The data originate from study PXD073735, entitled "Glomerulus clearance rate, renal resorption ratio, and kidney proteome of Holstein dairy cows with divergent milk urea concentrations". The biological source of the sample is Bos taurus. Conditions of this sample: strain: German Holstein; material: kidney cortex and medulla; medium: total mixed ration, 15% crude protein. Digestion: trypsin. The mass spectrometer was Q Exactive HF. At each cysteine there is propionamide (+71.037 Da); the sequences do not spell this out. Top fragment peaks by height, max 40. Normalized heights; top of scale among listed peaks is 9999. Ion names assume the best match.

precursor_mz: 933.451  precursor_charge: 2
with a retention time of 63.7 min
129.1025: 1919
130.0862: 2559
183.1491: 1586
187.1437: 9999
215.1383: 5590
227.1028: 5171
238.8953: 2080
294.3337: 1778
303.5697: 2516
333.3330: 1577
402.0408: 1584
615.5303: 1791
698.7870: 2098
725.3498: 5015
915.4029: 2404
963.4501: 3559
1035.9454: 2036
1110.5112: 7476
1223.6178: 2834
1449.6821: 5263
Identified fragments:
  187.1437 a2
  1110.5112 y9
  215.1383 b2
  1449.6821 b12
  227.1028 int(PE)
  725.3498 y12++
  963.4501 y8
  1223.6178 y10
  130.0862 y1-NH3
  129.1025 y1-H2O
Suggested sequence: TLSDPELFNEW(+15.99)TGNVK, probability 0.35